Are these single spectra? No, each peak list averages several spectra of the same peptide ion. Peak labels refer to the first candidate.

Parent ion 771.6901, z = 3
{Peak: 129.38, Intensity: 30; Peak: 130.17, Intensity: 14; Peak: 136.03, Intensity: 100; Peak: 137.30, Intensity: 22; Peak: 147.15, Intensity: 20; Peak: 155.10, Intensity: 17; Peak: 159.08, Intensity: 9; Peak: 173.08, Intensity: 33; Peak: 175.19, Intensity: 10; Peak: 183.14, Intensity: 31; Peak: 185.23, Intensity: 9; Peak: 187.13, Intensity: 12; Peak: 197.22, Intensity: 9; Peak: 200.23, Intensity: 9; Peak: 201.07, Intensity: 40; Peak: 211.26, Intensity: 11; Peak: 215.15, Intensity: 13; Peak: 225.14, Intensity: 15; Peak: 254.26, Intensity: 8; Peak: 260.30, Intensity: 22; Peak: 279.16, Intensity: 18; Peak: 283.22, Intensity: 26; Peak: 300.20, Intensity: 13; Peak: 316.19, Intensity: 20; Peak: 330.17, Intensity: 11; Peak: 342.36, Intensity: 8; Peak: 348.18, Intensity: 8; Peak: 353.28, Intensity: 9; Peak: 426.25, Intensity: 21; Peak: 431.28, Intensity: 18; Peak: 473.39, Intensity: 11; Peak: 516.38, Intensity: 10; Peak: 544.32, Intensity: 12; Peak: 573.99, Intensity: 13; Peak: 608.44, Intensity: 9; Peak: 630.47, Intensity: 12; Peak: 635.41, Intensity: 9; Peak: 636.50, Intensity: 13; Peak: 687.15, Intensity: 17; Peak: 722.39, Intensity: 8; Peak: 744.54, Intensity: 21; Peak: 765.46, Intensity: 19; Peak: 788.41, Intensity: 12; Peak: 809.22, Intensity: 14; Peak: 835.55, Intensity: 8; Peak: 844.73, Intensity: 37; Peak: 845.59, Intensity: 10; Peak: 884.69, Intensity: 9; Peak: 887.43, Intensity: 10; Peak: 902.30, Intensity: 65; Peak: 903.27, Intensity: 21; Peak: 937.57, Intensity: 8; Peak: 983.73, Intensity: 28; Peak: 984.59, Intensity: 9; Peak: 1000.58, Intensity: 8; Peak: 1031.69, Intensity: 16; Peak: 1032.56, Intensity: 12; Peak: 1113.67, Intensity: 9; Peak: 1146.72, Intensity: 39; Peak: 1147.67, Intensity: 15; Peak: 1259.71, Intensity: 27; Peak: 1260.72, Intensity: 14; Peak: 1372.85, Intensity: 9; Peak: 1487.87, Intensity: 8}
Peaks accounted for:
Imm-Y 136.03
y1 147.15
a2 173.08
b2-H2O 183.14
b2 201.07
y2 260.30
b3-H2O 330.17
y3-NH3 342.36
b3 348.18
y4 473.39
y8²⁺ 516.38
y9²⁺ 573.99
y10²⁺ 630.47
y5 636.50
y11²⁺ 687.15
y12²⁺ 744.54
y6 765.46
y13²⁺ 809.22
y14²⁺ 844.73
y15²⁺ or y7 902.30
y16²⁺ 983.73
y8 1031.69
y8+i 1032.56
y9 1146.72
y9+i 1147.67
y10 1259.71
y10+i 1260.72
y11 1372.85
y12 1487.87
Candidates: {"EAFYDAEDLLDEHEYNVLK": "99%"}
Modifications: none | Formula: C104H149N23O37 | Calculated mass: 2312.0485 Da | Matched intensity: 60% | Backbone bonds with an ion: 14 of 18

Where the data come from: Sample: Zea mays. The peptide ions were fragmented by HCD. MS2 resolution: low (0.5 m/z tolerance).